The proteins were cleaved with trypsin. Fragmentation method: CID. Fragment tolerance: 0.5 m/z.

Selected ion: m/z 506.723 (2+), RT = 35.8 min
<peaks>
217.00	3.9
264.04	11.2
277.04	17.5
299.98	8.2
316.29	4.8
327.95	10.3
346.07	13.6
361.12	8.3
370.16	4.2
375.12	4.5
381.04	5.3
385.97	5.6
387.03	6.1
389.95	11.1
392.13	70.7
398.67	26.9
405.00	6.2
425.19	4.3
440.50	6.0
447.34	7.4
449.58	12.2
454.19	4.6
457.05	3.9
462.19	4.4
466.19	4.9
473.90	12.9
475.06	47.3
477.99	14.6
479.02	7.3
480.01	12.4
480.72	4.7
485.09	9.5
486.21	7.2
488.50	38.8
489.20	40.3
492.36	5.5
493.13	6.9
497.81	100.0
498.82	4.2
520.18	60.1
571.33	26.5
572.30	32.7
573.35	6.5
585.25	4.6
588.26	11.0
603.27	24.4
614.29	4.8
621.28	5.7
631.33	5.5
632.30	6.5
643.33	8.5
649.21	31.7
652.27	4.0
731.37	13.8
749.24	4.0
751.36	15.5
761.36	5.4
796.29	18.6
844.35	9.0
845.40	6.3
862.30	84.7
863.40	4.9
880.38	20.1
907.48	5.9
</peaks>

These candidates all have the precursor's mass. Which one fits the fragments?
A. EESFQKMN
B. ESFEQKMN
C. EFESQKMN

B: ESFEQKMN. Compare the matched b and y ions: 10 for A, 13 for B and 10 for C.

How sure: near certain, 99%
Annotated peaks: b2 (217.00) | y2 (264.04) | b3-H2O (346.07) | y3 (392.13) | y6 2+ (398.67) | b4-H2O (475.06) | b4 (493.13) | precursor-H2O 2+ (497.81) | y4 (520.18) | b5-H2O (603.27) | b5 (621.28) | y5-H2O (631.33) | y5-NH3 (632.30) | y5 (649.21) | b6-H2O (731.37) | b6 (749.24) | y6 (796.29) | b7-H2O (862.30) | b7 (880.38)